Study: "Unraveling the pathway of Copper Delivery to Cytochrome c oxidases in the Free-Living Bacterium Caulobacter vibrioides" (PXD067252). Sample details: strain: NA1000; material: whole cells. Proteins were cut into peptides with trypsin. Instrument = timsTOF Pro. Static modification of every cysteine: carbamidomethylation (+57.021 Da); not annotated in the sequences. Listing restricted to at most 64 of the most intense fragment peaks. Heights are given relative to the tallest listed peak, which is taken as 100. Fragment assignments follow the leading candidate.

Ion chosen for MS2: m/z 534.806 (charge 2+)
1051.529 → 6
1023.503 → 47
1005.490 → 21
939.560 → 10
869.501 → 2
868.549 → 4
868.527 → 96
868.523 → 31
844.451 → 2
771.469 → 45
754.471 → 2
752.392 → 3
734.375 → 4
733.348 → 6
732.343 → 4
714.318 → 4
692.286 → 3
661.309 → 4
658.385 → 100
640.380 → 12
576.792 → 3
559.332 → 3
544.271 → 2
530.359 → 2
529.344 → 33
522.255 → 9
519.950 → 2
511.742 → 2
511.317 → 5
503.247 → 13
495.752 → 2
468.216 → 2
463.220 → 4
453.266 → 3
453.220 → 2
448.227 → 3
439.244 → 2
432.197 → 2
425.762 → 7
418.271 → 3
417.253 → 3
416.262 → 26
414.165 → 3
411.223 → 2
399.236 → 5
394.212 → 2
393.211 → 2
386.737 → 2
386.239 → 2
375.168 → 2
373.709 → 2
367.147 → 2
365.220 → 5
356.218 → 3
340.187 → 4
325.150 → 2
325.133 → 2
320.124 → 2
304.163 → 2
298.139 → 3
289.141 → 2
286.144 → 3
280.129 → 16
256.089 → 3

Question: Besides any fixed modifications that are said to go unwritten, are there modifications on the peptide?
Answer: No, there is none to report.

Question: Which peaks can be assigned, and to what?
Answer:
mz,ion
280.129,b3-H2O+
298.139,b3+
340.187,internal-PIE
356.218,internal-IEI
386.239,y6++
393.211,b4-H2O+
399.236,y3-NH3+
411.223,b4+
416.262,y3+
425.762,y7-H2O++
522.255,b5-H2O+
529.344,y4+
640.380,y5-H2O+
658.385,y5+
771.469,y6+
868.527,y7+
939.560,y8+

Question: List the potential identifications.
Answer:
1. EAPIEILQR: 0.99

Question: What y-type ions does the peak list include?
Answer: y3, y4, y5, y6, y7 and y8.